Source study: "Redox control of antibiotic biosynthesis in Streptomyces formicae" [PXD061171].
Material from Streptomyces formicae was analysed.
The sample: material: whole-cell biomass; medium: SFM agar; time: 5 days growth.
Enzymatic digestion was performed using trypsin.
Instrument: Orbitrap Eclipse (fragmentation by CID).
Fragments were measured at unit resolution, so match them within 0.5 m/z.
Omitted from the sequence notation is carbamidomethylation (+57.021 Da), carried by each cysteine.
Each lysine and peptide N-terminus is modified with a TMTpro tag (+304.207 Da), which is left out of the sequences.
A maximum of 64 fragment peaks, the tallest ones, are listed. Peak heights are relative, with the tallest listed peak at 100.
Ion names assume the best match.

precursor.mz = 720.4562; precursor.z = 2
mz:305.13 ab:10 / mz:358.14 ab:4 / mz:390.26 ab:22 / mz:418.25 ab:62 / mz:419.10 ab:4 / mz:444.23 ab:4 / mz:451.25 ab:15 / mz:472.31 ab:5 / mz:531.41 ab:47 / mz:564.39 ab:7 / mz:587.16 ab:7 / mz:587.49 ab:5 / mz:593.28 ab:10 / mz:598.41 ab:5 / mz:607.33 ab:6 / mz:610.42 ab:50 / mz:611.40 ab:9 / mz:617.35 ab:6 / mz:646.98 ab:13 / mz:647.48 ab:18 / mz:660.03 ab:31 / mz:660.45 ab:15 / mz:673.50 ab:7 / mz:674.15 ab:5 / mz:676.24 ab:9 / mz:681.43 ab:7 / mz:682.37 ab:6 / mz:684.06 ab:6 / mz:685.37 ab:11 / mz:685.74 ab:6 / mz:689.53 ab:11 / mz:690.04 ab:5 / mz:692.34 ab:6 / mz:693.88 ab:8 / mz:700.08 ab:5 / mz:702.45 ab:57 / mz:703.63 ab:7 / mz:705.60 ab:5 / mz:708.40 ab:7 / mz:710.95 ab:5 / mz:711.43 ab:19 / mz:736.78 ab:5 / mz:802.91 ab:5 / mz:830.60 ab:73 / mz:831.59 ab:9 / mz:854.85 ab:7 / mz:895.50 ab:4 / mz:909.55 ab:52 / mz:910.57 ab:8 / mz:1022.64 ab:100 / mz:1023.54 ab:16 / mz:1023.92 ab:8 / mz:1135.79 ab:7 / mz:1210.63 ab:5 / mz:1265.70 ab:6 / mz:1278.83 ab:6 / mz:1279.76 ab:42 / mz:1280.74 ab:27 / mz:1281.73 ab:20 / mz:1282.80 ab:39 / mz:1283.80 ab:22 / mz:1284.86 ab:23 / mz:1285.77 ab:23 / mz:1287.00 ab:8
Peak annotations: y6 at 610.42 | y8 at 909.55 | y9 at 1022.64 | b1 at 418.25 | b2 at 531.41 | b4 at 830.60 | b9 at 1265.70 | y6-NH3 at 593.28 | a1 at 390.26 | a3 at 689.53 | parent-H2O++ at 711.43 | b1 isotope at 419.10 | y6 isotope at 611.40 | b4 isotope at 831.59 | y8 isotope at 910.57 | y9 isotope at 1023.54
Best hit: IIWLPPVAAR, 90%
Formula: C64[13C]7H115N15[15N]2O14
Theoretical neutral mass: 1438.8985 Da
Precursor error: -0.5 ppm
Share of listed intensity explained: 47%
Backbone bonds with an ion: 4 of 9
From protein: MutT1 (KY5_3808, A0A291QBE3)
Organism: Streptomyces formicae